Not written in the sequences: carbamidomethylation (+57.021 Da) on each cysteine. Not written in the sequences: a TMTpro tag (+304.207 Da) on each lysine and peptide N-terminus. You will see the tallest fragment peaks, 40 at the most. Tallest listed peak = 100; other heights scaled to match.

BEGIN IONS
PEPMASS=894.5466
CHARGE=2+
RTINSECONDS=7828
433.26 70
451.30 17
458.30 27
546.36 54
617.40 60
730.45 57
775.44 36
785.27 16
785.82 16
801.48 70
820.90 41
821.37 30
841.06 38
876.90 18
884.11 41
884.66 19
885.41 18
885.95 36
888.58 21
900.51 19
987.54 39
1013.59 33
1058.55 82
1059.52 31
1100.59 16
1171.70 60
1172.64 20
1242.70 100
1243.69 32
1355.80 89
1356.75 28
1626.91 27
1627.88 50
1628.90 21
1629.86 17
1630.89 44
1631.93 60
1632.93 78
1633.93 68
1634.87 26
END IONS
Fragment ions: {"y(4)": 458.30, "y(7)": 775.44, "y(8)": 888.58, "y(9)": 987.54, "y(10)": 1058.55, "y(11)": 1171.70, "y(12)": 1242.70, "y(13)": 1355.80, "b(1)": 433.26, "b(2)": 546.36, "b(3)": 617.40, "b(4)": 730.45, "b(5)": 801.48, "b(6)": 900.51, "b(7)": 1013.59, "b(8)": 1100.59, "precursor-H2O++": 885.41, "y(10) iso1": 1059.52, "y(11) iso1": 1172.64, "y(12) iso1": 1243.69, "y(13) iso1": 1356.75}
Possible peptides:
- QIALAVLSTELAVR (prob. 99%)
Modifications: only the fixed ones; Chemical formula: C74[13C]7H143N19[15N]2O23; Theoretical neutral mass: 1787.0841 Da; Mass error: -3.1 ppm; Matched intensity: 59%; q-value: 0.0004

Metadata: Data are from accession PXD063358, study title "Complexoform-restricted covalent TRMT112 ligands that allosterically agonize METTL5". The sample was taken from Homo sapiens. Conditions of this sample: strain: Ramos; material: cells; extract: streptavidin enrichment of probe-labelled proteins (protein-directed ABPP); method: TMT multiplex, MS3, Orbitrap; multiplexed conditions: DMSO or competitors FWG-1A, FWG-1B, FWG-2A, FWG-2B (50 µM, 3 h) followed by alkyne probes FWG-3A, FWG-3B, FWG-4A, FWG-4B (10 µM, 1 h); fraction: 10. Protease used: trypsin. These are CID spectra. Fragment masses are of low resolution, good to about 0.5 m/z.